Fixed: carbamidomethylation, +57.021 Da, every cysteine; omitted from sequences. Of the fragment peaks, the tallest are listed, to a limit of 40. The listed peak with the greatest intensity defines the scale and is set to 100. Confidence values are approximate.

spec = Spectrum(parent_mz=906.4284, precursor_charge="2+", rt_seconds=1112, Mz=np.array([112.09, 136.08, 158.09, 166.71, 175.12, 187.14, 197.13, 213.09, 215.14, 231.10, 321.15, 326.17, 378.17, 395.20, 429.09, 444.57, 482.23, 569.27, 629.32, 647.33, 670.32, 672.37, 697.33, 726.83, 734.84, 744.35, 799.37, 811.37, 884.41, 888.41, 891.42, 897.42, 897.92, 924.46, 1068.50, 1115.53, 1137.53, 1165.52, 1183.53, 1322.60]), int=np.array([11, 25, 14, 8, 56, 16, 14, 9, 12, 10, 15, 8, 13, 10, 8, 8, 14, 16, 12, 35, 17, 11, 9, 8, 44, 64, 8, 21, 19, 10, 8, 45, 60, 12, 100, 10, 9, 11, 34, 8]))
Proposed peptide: LTEERDGSLNQSSGYR (0.99)
Modified residues: none
Elemental formula: C73H118N24O30
Measured neutral mass: 1810.842 Da
Annotated peaks: immonium R-17 = 112.09, immonium Y = 136.08, y1-17 = 158.09, y1 = 175.12, a2 = 187.14, b2-18 = 197.13, int TE-18 = 213.09, b2 = 215.14, int TE = 231.10, y2-17 = 321.15, b3-18 = 326.17, y3-17 = 378.17, y3 = 395.20, y4 = 482.23, y5 = 569.27, b5 = 629.32, y12^2+ = 670.32, y6 = 697.33, y13^2+ = 734.84, b6 = 744.35, y14^2+ = 799.37, y7 = 811.37, b8 = 888.41, prec-18^2+ = 897.42, prec-17^2+ = 897.92, y8 = 924.46, y10 = 1068.50, b10 = 1115.53, y11-18 = 1165.52, y11 = 1183.53, y12-17 = 1322.60

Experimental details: The sample was taken from Homo sapiens. Recorded for this sample: clinical group: histologically normal; time: fetal; material: brain; extract: SDS-PAGE gel protein fractionation; method: gel fractionation, LTQ Orbitrap Velos; fraction: 13. Proteolysis: trypsin. These are HCD spectra.